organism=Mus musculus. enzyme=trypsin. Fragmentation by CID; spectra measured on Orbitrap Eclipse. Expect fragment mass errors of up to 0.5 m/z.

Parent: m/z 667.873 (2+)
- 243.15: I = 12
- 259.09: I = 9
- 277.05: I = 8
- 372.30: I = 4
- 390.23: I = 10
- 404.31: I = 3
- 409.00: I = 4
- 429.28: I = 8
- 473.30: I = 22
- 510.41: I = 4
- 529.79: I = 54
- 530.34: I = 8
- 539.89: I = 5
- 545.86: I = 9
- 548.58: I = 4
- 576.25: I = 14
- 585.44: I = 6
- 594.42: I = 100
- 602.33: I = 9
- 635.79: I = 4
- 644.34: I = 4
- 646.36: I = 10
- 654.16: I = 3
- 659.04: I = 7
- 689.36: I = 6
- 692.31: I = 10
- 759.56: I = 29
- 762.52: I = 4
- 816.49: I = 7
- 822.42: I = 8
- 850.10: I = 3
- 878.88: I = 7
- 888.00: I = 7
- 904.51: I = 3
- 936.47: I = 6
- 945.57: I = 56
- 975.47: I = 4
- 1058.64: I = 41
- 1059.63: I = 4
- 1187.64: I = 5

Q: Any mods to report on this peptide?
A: Yes. The peptide carries the following: a TMTpro tag on the N-terminus.

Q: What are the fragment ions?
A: 259.09: y2-H2O; 277.05: y2; 372.30: y3-H2O; 390.23: y3; 404.31: b1; 576.25: y5; 646.36: b3; 659.04: prec-H2O^2+; 689.36: y6; 759.56: b4; 816.49: b5; 945.57: b6; 1058.64: b7; 1059.63: b7 13C; 1187.64: b8

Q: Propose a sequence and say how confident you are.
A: [TMTpro]-VELLGELEE
Est. probability: 99%
Other candidates: none

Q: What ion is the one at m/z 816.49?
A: Identity of m/z 816.49: b5 - the first 5 residues (VELLG), charge 1+.

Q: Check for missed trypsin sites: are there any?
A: No missed cleavages.